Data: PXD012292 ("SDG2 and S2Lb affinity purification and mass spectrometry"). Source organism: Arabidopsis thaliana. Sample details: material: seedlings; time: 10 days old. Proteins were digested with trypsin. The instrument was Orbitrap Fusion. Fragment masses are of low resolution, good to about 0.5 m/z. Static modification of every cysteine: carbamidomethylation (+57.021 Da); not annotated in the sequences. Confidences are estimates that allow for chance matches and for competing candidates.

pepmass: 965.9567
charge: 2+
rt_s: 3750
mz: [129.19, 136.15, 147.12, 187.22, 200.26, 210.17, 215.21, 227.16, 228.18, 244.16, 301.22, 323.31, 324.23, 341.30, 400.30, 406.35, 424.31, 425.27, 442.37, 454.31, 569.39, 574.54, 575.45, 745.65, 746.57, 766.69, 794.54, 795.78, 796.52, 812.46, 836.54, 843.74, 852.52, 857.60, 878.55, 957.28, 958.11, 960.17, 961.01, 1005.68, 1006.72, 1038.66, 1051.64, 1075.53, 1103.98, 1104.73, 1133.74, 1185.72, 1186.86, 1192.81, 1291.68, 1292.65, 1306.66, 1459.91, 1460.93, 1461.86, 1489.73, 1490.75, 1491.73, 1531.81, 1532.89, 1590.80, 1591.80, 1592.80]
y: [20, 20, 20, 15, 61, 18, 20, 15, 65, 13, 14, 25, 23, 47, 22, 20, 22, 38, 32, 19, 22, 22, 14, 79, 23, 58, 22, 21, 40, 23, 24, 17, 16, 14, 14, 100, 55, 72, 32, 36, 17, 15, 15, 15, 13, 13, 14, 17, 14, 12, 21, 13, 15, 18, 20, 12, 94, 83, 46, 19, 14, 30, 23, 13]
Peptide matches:
#1 QVITPTGCVYSGVDFCK	high, 99%
Molecular formula: C84H131N21O27S2; Calculated monoisotopic mass: 1929.8965 Da; Error: +1.2 ppm; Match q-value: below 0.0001; From protein: Uridine kinase-like protein 4 (UKL4, O65583); Protein's organism: Arabidopsis thaliana; Observed mass: 1929.899 Da
Annotation: y1 +K = 147.12, y3 +FC = 454.31, y4 +D = 569.39, y7 +SGV = 812.46, y11 = 1291.68, y13 +PT = 1489.73, y13^2 = 745.65, y14 +T = 1590.80, y15^2 +I = 852.52, b2 +QV = 228.18, b3 +I = 341.30, b4 +T = 442.37, b8 = 857.60, y1-18 = 129.19, b2-18 = 210.17, b3-18 = 323.31, b4-18 = 424.31, b4-17 = 425.27, a2 = 200.26, p-18^2 = 957.28, immonium Y = 136.15, y11+i = 1292.65, y13+i = 1490.75, y14+i = 1591.80